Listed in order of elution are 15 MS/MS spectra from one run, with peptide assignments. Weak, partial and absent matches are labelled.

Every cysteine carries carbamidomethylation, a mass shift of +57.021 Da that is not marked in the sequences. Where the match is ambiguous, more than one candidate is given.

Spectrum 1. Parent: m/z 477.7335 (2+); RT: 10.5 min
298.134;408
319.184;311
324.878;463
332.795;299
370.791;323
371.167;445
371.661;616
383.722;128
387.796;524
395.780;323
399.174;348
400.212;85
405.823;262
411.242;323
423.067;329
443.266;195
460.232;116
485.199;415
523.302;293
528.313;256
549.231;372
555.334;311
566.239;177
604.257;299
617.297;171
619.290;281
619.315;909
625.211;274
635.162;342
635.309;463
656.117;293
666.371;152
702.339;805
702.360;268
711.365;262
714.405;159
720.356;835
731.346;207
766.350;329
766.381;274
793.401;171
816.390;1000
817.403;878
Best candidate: HPTSVEER (fairly confident)
Mods: none | Monoisotopic mass: 953.4567 Da | Matched intensity: 22% | Protein: Ferritin-like domain protein (CCNA_01806, A0A0H3CAC8) | Residues the ladder does not order: S4-R8
Peak identities:
619.315: y5+
702.339: y6-H2O+
720.356: y6+
817.403: y7+

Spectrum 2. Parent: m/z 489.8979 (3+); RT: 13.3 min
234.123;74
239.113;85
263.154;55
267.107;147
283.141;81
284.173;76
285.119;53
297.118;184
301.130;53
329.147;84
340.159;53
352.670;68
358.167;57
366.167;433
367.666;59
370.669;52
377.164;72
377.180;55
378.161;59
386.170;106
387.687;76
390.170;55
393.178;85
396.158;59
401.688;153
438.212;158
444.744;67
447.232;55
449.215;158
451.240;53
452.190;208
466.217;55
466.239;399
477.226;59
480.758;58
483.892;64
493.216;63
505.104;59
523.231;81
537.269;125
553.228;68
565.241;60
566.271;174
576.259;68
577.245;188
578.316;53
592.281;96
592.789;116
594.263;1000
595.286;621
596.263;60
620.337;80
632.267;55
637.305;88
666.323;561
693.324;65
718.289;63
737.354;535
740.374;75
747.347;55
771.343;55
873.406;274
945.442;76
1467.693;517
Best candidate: HEQGAAHAAEGYAR (confident)
Mods: none | Monoisotopic mass: 1466.6651 Da | Matched intensity: 64% | Protein: Acetolactate synthase (CCNA_02185, A0A0H3CA17) | Residues the ladder does not order: H1-E2, G11-R14
Peak identities:
239.113: a2+
267.107: b2+
329.147: int. AAEG
366.167: b7++
377.164: b3-H2O+
386.170: int. EQGA
401.688: b8++
449.215: y4-NH3+
452.190: b4+
466.239: y4+
483.892: prec-H2O+++
493.216: b10-NH3++
523.231: b5+
537.269: y11++
566.271: a6+
576.259: b6-H2O+
577.245: b6-NH3+
592.281: y12-H2O++
594.263: b6+
595.286: y5+
666.323: y6+
737.354: y7+
873.406: b9+
945.442: y9+

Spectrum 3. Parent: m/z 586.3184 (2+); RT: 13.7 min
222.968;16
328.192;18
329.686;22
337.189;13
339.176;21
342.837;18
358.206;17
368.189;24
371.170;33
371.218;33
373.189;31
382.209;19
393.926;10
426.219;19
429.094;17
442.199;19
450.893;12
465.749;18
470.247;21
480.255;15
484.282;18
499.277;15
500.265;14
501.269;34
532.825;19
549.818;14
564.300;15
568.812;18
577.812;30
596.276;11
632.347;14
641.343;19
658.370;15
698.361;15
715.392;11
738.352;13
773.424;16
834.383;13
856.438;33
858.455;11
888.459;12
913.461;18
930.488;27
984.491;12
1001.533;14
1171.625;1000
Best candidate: GLAGTGGAAGAGRR (fairly confident)
Mods: none | Monoisotopic mass: 1170.6218 Da | Matched intensity: 74% | Protein: Serine-pyruvate aminotransferase (CCNA_02687, A0A0H3CB84) | Residues the ladder does not order: G1-L2, G4-G6, A8-R14
Peak identities:
329.686: y7++
358.206: y8++
371.218: y3-NH3+
382.209: b5-H2O+
465.749: y11++
499.277: y5-NH3+
501.269: y12++
577.812: prec-NH3++
641.343: y7-NH3+
658.370: y7+
698.361: y8-NH3+
715.392: y8+
856.438: y10-NH3+
913.461: y11-NH3+
930.488: y11+
984.491: y12-NH3+
1001.533: y12+
1171.625: prec+

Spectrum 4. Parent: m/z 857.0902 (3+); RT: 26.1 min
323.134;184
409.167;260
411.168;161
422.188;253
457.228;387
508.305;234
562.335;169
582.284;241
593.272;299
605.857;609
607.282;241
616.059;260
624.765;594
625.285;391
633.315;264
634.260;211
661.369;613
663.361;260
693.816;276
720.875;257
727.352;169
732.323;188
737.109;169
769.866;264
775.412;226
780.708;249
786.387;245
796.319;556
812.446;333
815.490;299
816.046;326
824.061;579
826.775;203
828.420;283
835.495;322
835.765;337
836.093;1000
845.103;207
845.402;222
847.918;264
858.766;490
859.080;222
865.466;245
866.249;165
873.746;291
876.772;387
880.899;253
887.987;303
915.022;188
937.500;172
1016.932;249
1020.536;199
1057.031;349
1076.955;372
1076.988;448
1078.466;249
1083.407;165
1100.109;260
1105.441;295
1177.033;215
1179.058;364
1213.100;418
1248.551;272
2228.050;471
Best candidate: VLEDNKLRPAGQPELNPSSDM(ox)DK (fairly confident)
Mods: oxidation on M21 | Monoisotopic mass: 2568.2490 Da | Matched intensity: 20% | Protein: Trigger factor (tig, B8GX17) | Residues the ladder does not order: V1-L2, N5-L7, R8-Q12, P13-N16, P17-K23
Peak identities:
457.228: b4+
624.765: y11++
661.369: b12++
812.446: b7+
835.765: prec-CH4SO+++
887.987: b16++
1057.031: y19++
1179.058: y21++
1248.551: y11+
2228.050: y20+

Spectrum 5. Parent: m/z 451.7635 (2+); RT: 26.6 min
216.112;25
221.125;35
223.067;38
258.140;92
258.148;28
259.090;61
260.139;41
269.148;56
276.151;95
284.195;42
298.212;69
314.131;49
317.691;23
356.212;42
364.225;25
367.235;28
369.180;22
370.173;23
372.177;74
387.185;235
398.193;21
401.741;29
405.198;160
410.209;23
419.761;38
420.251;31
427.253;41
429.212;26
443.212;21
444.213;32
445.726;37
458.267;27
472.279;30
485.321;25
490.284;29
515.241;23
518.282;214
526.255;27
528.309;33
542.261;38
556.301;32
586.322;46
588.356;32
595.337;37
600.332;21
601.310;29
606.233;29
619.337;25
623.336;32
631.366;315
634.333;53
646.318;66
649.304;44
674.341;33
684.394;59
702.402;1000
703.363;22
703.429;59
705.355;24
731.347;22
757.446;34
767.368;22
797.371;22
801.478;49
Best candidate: TVALIEEK (confident)
Mods: none | Monoisotopic mass: 901.5120 Da | Matched intensity: 58% | Protein: Lysine--tRNA ligase (lysS, B8GXH3) | Residues the ladder does not order: E6-K8
Peak identities:
258.148: y2-H2O+
259.090: int. EE
284.195: int. VAL
298.212: int. ALI
367.235: b4-H2O+
372.177: int. IEE
387.185: y3-H2O+
405.198: y3+
427.253: int. ALIE
518.282: y4+
631.366: y5+
684.394: y6-H2O+
702.402: y6+
801.478: y7+

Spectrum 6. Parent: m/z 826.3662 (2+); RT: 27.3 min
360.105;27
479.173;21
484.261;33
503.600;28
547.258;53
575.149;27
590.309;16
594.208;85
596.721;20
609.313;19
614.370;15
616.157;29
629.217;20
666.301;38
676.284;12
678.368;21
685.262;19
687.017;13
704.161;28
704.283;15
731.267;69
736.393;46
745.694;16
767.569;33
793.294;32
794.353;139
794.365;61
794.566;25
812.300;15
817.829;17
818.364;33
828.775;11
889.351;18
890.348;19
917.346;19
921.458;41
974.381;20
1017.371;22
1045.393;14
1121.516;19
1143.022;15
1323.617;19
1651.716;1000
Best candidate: YADEDHWGAM(ox)TALR (fairly confident)
Mods: oxidation on M10 | Monoisotopic mass: 1650.7097 Da | Matched intensity: 63% | Protein: TonB-dependent receptor (CCNA_01859, A0A0H3C8C8) | Residues the ladder does not order: Y1-E4, T11-R14
Peak identities:
479.173: b4+
594.208: b5+
596.721: b10++
678.368: y6+
731.267: b6+
794.365: prec-CH4SO++
889.351: a7+
890.348: a7+ M+1
917.346: b7+
921.458: y8+
974.381: b8+
1045.393: b9+
1651.716: prec+

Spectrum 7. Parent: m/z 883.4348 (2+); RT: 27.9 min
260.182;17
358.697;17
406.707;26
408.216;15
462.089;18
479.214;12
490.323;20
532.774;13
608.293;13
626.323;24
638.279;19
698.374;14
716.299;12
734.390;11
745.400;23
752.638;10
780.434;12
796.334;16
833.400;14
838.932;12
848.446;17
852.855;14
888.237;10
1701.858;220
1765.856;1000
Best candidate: M(ox)VATAAEIDDRPSAFR (tentative)
Peak identities:
848.446: y7+
1765.856: prec+

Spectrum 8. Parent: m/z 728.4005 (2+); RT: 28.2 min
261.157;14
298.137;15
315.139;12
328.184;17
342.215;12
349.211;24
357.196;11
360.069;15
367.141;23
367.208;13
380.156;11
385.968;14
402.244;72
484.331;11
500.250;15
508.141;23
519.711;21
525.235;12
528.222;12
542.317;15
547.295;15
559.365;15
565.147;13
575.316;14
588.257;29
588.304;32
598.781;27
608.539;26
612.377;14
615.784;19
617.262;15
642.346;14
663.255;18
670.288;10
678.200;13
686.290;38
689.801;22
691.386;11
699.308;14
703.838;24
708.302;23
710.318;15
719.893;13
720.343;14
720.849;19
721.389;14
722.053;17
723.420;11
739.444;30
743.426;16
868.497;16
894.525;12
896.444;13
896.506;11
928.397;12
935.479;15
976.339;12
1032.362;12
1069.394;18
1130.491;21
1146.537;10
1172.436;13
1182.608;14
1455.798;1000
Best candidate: RGAEIIVEADQVR (fairly confident)
Mods: none | Monoisotopic mass: 1454.7841 Da | Matched intensity: 9% | Protein: STAS domain protein (CCNA_00440, A0A0H3C3R0) | Residues the ladder does not order: R1-V7, A9-D10, V12-R13
Peak identities:
402.244: y3+
500.250: y4-NH3+
588.304: y5+
719.893: prec-NH3++
739.444: b7+
868.497: b8+
1182.608: b11+

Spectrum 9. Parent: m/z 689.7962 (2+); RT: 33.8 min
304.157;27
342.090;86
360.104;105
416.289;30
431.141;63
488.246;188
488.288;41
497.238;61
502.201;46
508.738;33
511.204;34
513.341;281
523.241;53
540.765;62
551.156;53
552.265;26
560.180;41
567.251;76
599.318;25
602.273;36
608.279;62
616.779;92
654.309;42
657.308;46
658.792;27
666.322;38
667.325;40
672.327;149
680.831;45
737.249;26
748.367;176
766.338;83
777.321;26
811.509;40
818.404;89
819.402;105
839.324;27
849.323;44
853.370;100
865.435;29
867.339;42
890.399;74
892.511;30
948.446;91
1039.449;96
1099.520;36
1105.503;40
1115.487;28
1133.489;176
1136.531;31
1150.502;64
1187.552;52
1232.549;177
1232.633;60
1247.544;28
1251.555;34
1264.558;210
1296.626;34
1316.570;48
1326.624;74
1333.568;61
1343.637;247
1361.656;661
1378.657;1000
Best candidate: DDEAEAMEALER (fairly confident)
Mods: none | Monoisotopic mass: 1377.5718 Da | Matched intensity: 12% | Protein: Endoribonuclease YbeY (ybeY, B8GX09) | Residues the ladder does not order: D1-E3, M7-E8, A9-R12
Peak identities:
342.090: b3-H2O+
360.104: b3+
431.141: b4+
488.288: y4+
560.180: b5+
599.318: y5-H2O+
748.367: y6+
819.402: y7+
948.446: y8+
Likely also present: LPQWSYDPSER [z=2] - y4+ 488.246, y6+ 766.338, y7+ 853.370, b7+ 890.399, y8+ 1039.449, y10+ 1264.558

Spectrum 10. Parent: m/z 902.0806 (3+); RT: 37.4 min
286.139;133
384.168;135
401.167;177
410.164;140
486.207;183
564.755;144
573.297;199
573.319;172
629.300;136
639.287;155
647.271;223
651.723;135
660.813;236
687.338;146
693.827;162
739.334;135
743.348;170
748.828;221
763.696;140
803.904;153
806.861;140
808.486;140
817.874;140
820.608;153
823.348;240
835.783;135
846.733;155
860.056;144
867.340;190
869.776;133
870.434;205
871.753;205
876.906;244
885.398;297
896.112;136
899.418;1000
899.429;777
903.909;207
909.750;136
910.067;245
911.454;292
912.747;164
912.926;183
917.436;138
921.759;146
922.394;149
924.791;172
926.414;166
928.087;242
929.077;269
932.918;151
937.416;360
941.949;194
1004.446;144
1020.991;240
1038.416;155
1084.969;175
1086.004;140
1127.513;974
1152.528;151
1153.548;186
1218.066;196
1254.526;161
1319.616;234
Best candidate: DGVETYGTIAANQWAGGNPDNPVDSR (tentative)
Peak identities:
286.139: int. GVE
401.167: b4+
573.297: y5+
647.271: b6-H2O+
687.338: y6+
823.348: b8+
899.418: y8+
932.918: y18-NH3++
1127.513: y11+
1152.528: y22++

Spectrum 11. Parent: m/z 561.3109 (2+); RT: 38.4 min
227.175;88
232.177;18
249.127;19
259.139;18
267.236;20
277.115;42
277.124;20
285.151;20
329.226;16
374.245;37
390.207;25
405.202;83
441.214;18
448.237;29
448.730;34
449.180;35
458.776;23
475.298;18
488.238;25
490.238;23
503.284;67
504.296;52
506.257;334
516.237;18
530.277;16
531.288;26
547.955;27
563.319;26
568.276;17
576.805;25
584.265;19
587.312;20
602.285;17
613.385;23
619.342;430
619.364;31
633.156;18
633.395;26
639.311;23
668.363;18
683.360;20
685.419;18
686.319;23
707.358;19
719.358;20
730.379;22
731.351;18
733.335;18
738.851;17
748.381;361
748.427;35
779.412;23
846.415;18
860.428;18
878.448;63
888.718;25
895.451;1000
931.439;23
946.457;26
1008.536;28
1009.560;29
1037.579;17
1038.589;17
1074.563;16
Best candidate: LIFEITETR (confident)
Mods: none | Monoisotopic mass: 1120.6128 Da | Matched intensity: 68% | Protein: PAS-containing EAL phosphodiesterase (CCNA_01140, A0A0H3C782) | Residues the ladder does not order: E7-R9
Peak identities:
227.175: b2+
259.139: y2-NH3+
374.245: b3+
405.202: y3+
448.237: y7++
488.238: y4-H2O+
503.284: b4+
506.257: y4+
619.342: y5+
730.379: y6-H2O+
731.351: y6-NH3+
748.381: y6+
895.451: y7+
1008.536: y8+

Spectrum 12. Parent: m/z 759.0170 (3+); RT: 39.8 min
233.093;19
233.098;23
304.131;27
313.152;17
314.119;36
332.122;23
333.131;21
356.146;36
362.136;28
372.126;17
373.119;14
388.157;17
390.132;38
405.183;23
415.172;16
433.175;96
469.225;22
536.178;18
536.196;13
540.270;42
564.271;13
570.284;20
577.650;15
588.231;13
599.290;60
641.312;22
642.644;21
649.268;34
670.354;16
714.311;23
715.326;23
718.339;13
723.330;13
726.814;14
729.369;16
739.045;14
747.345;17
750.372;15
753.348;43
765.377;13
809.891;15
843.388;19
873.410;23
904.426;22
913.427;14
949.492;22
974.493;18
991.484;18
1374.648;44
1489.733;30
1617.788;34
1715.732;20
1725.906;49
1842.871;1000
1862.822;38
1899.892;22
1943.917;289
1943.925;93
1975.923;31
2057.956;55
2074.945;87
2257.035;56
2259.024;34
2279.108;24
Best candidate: AEMTPEELAAQDFKDNFYR (fairly confident)
Mods: none | Monoisotopic mass: 2274.0263 Da | Matched intensity: 67% | Protein: Membrane alanine aminopeptidase (CCNA_01202, A0A0H3C5Y0) | Residues the ladder does not order: A1-E2, E6-L8, A9-K14, N16-R19
Peak identities:
233.098: int. MT
304.131: a3+
314.119: b3-H2O+
332.122: b3+
356.146: int. PEE
362.136: int. EMT
405.183: a4+
415.172: b4-H2O+
433.175: b4+
469.225: int. PEEL
540.270: int. PEELA
599.290: y4+
714.311: y5+
753.348: prec-NH3+++
873.410: y14++
913.427: y15-NH3++
1374.648: y11+
1842.871: y15+
1943.917: y16+
2057.956: y17-NH3+
2074.945: y17+

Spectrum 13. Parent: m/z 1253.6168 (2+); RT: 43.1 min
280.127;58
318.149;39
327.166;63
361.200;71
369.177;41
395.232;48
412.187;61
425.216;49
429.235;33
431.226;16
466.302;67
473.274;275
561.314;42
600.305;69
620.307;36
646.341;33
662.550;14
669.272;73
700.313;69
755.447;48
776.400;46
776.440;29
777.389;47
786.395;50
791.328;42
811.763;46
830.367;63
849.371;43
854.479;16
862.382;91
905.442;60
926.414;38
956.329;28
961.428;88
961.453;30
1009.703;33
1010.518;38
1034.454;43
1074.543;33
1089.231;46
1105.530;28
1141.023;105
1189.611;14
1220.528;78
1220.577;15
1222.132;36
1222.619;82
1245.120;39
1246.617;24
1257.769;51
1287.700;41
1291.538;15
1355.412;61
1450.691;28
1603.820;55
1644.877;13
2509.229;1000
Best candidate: ILGM(ox)VDGCVLLVDAEEGVM(ox)PQTK (fairly confident)
Mods: oxidation on M4 and oxidation on M19 | Monoisotopic mass: 2505.2165 Da | Matched intensity: 21% | Protein: Large ribosomal subunit assembly factor BipA (bipA, A0A0H3C6J8) | Residues the ladder does not order: I1-M4, V5-C8, L11-V12, A14-E15, G17-V18, P20-K23
Peak identities:
431.226: b4+
466.302: b5-CH4SO+
473.274: y4+
620.307: y5+
776.400: y7+
862.382: b8+
905.442: y8+
961.453: b9+
1074.543: b10+
1105.530: y10+
1220.528: y11+
1245.120: prec-NH3++
1644.877: y15+

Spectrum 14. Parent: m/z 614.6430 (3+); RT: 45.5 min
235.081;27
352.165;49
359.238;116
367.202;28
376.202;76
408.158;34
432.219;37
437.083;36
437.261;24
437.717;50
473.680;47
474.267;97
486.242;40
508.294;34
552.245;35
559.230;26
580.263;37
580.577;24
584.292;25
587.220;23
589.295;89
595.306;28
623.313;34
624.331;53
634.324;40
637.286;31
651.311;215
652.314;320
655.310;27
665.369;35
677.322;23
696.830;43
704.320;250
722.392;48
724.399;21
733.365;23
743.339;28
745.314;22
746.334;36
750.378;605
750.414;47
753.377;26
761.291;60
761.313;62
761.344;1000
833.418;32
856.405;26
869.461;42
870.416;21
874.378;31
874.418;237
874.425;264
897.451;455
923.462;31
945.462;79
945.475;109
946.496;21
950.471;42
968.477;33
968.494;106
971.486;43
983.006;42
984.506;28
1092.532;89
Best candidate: HDLVDAVFALGDDDLAR (confident)
Mods: none | Monoisotopic mass: 1840.8955 Da | Matched intensity: 60% | Protein: Glycine--tRNA ligase beta subunit (glyS, A0A0H3C804) | Residues the ladder does not order: H1-A6, L15-R17
Peak identities:
235.081: b2-H2O+
359.238: y3+
437.717: y8++
474.267: y4+
589.295: y5+
623.313: y12-NH3++
651.311: b6+
704.320: y6+
743.339: y7-H2O+
750.378: b7+
761.344: y7+
874.425: y8+
897.451: b8+
945.462: y9+
950.471: b9-H2O+
968.477: b9+
1092.532: y10+

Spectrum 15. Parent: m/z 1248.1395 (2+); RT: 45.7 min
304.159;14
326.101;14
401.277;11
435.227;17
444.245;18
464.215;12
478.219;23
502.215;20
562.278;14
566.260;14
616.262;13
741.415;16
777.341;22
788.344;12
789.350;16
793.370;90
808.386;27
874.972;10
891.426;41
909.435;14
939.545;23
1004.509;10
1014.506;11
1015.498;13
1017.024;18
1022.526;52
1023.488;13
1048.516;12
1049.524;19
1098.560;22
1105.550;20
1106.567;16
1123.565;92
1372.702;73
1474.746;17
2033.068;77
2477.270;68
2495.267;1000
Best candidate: IADYPFTTLTPNLGVVDLSSSER (fairly confident)
Mods: none | Monoisotopic mass: 2494.2591 Da | Matched intensity: 80% | Protein: GTPase Obg/CgtA (cgtA, B8GYI7) | Residues the ladder does not order: I1-D3, P5-T7, P11-L13, G14-V16, D17-S19, E22-R23
Peak identities:
304.159: y2+
478.219: y4+
793.370: y7+
808.386: b7+
891.426: b8-H2O+
909.435: b8+
1004.509: b9-H2O+
1017.024: y19++
1022.526: b9+
1048.516: y10+
1098.560: y20++
1105.550: b10-H2O+
1123.565: b10+
1372.702: y13+
2033.068: y19+
2495.267: prec+

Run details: The sample under study is from Caulobacter vibrioides NA1000. Recorded for this sample: strain: NA1000; material: whole cells. Proteolytic enzyme: trypsin. Which instrument? timsTOF Pro.